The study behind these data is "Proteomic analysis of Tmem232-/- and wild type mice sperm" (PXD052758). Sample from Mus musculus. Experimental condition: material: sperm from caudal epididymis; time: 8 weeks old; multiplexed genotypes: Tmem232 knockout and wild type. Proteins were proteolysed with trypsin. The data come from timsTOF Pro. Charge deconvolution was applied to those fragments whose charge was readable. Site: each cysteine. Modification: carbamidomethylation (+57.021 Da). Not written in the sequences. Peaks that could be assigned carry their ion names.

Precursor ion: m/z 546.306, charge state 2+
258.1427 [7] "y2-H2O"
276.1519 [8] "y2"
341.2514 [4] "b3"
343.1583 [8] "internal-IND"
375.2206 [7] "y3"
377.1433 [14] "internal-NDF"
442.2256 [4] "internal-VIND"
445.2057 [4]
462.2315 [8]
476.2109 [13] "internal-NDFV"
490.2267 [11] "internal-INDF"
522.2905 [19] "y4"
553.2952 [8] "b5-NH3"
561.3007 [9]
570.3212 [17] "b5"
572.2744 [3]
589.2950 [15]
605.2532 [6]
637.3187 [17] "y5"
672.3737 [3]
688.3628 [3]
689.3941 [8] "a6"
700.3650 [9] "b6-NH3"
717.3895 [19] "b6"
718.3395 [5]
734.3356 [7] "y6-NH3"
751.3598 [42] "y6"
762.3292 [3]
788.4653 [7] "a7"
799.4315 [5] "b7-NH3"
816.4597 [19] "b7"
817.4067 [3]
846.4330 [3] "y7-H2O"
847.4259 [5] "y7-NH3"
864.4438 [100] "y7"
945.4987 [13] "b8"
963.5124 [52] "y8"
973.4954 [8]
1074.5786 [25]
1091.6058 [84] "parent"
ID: KVINDFVEK
P(correct): 99%
PTMs: none
Formula: C50H82N12O15
Theoretical neutral mass: 1090.6023 Da
Intensity explained: 84%
Bond coverage: 8 of 8
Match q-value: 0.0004
Order not shown by the fragments: none